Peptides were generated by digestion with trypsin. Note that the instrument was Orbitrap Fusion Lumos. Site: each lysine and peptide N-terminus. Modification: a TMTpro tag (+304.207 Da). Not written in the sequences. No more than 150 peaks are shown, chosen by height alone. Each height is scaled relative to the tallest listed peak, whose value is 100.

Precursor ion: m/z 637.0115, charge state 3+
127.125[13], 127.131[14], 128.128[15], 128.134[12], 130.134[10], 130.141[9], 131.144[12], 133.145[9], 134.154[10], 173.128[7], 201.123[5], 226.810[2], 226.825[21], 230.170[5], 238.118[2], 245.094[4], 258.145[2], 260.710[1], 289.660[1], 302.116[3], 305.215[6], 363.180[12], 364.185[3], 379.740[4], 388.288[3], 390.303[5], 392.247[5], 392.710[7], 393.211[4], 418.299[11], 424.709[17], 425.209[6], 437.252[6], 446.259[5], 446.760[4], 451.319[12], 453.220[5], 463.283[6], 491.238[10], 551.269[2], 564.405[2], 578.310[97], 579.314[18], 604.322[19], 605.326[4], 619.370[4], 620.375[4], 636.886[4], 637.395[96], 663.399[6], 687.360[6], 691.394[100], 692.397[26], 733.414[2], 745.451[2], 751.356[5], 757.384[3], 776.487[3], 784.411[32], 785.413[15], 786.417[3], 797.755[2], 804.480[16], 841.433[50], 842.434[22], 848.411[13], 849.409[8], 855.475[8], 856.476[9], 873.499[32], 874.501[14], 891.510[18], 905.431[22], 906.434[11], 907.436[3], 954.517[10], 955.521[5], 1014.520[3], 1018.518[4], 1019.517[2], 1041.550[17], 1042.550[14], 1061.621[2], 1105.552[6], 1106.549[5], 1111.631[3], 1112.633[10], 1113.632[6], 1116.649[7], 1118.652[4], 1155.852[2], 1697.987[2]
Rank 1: SADLISIGPM[Oxidation]LQGMR
How sure: 99%
Theoretical neutral mass: 1908.0133 Da; Explained intensity: 76%; Bonds covered: 12 of 14
Fragment assignments:
363.180 y3
491.238 y4
604.322 y5
751.356 y6
848.411 y7
424.709 y7^2+
905.431 y8
453.220 y8^2+
1018.518 y9
1105.552 y10
392.247 b1
463.283 b2
578.310 b3
691.394 b4
804.480 b5
891.510 b6
1061.621 b8
687.360 y6-CH4SO
784.411 y7-CH4SO
392.710 y7-CH4SO^2+
841.433 y8-CH4SO
954.517 y9-CH4SO
1041.550 y10-CH4SO
873.499 b6-H2O
663.399 a4
776.487 a5
173.128 int. IS-CO
201.123 int. IS
245.094 int. PM[Oxidation]
258.145 int. SIG
302.116 int. GPM[Oxidation]
305.215 tag ion
127.125 tag reporter
127.131 tag reporter
128.128 tag reporter
128.134 tag reporter
130.134 tag reporter
130.141 tag reporter
131.144 tag reporter
133.145 tag reporter
134.154 tag reporter
364.185 y3 M+1
393.211 y7-CH4SO^2+ M+1
425.209 y7^2+ M+1
579.314 b3 M+1
605.326 y5 M+1
692.397 b4 M+1
785.413 y7-CH4SO M+1
786.417 y7-CH4SO M+2
842.434 y8-CH4SO M+1
849.409 y7 M+1
874.501 b6-H2O M+1
906.434 y8 M+1
907.436 y8 M+2
955.521 y9-CH4SO M+1
1019.517 y9 M+1
1042.550 y10-CH4SO M+1
1106.549 y10 M+1